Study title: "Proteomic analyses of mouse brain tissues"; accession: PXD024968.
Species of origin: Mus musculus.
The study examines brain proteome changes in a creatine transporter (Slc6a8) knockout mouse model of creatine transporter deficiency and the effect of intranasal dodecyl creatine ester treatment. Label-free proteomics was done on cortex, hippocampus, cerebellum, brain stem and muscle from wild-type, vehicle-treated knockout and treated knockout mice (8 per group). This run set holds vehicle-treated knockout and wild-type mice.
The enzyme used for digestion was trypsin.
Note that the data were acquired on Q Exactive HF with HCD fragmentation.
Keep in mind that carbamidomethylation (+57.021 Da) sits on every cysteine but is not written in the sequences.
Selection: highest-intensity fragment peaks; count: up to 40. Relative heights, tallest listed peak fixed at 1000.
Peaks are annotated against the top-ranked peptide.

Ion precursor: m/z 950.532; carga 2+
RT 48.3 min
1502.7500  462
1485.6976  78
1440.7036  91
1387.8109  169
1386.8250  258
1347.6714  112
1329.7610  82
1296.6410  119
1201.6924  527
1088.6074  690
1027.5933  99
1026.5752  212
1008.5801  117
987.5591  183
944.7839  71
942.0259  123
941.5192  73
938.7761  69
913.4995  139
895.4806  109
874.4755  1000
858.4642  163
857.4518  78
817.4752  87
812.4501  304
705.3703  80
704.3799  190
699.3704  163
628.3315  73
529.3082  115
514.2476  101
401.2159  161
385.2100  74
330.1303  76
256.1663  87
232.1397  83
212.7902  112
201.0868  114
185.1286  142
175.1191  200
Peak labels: 175.1191 (y1+ +R), 401.2159 (y3+ +PE), 529.3082 (y4+ +K), 874.4755 (y7+ +PTF), 987.5591 (y8+ +I), 1088.6074 (y9+ +T), 1201.6924 (y10+ +I), 1386.8250 (y12+ +GK), 858.4642 (y15++ +AEE), 185.1286 (b2+ +AL), 256.1663 (b3+ +A), 385.2100 (b4+ +E), 514.2476 (b5+ +E), 699.3704 (b7+ +GK), 812.4501 (b8+ +I), 913.4995 (b9+ +T), 1026.5752 (b10+ +I), 857.4518 (y7-NH3+), 895.4806 (b9-H2O+), 1008.5801 (b10-H2O+), 941.5192 (p-H2O++), 942.0259 (p-NH3++), 201.0868 (int(AE)), 330.1303 (int(AEE))
Assignment: ALAEEGKITIPTFKPER, very high, 99%
PTMs: none; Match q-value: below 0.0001; Source protein: Titin (Ttn, A2ASS6); Neutral mass: 1899.049 Da; Order not shown by the fragments: A1-L2, G6-K7, P11-F13, P15-E16